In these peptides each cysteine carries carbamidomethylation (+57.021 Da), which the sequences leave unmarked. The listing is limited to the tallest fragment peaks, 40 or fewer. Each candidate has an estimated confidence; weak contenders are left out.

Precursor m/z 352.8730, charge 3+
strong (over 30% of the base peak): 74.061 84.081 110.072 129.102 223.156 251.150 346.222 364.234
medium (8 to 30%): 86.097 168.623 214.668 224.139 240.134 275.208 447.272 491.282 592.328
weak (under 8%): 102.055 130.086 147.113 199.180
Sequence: HIITTSEKK
ID confidence: almost certain
PTMs: none
Molecular formula: C46H81N13O15
Precursor error: -0.3 ppm
Explained intensity: 92%
Protein: Cytochrome c oxidase subunit 2 (COX2, A0A1P8NLX1)
Residues: 429-437
Identified fragments:
y1-H2O 129.10
y1²⁺ 74.06
b2 251.15
imm(H) 110.07
imm(K-NH3) 84.08
a2 223.16
b3-H2O 346.22
b3 364.23
y2 275.21
y4 491.28
imm(L/I) 86.10
b4-H2O 447.27
b4-H2O²⁺ 224.14
y5 592.33
y1-NH3 130.09
y1 147.11
imm(E) 102.06

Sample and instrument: Species: Dreissena polymorpha. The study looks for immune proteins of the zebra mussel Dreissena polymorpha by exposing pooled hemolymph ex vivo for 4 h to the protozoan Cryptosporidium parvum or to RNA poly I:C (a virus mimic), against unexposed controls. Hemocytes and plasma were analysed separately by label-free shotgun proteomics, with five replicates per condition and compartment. The digest was prepared with trypsin. Spectra from Q Exactive HF.